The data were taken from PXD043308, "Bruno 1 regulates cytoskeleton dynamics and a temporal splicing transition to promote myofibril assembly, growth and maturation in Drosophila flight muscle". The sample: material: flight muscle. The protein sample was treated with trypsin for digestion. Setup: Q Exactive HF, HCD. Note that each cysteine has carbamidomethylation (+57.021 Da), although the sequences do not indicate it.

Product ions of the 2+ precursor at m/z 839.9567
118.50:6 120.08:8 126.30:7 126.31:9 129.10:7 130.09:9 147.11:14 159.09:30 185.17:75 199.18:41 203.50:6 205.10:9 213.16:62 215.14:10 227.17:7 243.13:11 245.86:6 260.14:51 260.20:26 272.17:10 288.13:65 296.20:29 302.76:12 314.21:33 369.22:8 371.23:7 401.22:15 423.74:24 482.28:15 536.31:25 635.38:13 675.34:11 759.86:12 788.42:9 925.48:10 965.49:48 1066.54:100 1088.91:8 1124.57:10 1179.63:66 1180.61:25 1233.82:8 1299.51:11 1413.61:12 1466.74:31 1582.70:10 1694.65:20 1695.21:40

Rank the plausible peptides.
VITWLTSQDVFEIK
Match probability: 99%

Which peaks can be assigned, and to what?
Imm-F at 120.08, y(1)-H2O at 129.10, y(1)-NH3 at 130.09, y(1) at 147.11, Imm-W at 159.09, a(2) at 185.17, b(2) at 213.16, internal IT at 215.14, internal EI at 243.13, internal TW-CO at 260.14, y(2) at 260.20, internal TW at 288.13, b(3)-H2O at 296.20, b(3) at 314.21, y(3)-H2O at 371.23, internal ITW at 401.22, b(4)-H2O at 482.28, y(4) at 536.31, y(5) at 635.38, y(8) at 965.49, y(9) at 1066.54, y(10) at 1179.63, y(12) at 1466.74